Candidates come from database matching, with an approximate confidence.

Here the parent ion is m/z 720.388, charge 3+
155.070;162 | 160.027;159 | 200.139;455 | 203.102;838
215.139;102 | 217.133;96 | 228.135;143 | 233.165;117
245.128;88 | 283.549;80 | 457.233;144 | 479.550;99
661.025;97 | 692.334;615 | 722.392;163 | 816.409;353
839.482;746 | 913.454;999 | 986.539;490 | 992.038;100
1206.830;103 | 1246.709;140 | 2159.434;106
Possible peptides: unknown
Neutral mass: 2158.142 Da

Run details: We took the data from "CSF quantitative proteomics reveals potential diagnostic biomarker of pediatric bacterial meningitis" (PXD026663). Taxonomy: Homo sapiens. Recorded for this sample: material: cerebrospinal fluid. The proteins underwent trypsin digestion. The measurements were made on Q Exactive. These are deconvoluted peaks, so an ion of higher charge, the precursor included, can appear at its 1+ m/z.